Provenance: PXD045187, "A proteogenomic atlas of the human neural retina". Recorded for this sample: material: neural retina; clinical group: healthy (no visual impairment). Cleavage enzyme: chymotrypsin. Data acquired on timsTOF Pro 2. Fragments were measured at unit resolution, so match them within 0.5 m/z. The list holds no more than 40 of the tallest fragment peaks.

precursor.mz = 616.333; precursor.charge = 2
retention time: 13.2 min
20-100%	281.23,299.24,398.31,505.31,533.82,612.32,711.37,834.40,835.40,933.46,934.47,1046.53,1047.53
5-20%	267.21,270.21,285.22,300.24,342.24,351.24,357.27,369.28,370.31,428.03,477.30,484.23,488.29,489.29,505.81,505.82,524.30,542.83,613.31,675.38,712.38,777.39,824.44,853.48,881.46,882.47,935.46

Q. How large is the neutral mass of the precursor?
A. (m/z − 1.00728) × 2 = 1230.651 Da.

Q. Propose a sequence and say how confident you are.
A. {"GKIVGCSVHKGF": 0.99}

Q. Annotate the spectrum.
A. 281.23 (b3-H2O+); 299.24 (b3+); 351.24 (y3+); 398.31 (b4+); 488.29 (y4+); 505.31 (b10++); 533.82 (b11++); 777.39 (y7+); 834.40 (y8+); 835.40 (y8+ iso1); 853.48 (a9+); 881.46 (b9+); 882.47 (b9+ iso1); 933.46 (y9+); 934.47 (y9+ iso1); 1046.53 (y10+); 1047.53 (y10+ iso1)

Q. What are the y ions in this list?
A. y3, y4, y7, y8, y9 and y10.

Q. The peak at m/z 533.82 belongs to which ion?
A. m/z 533.82: b11++, the first 11 residues (GKIVGCSVHKG), charge 2+.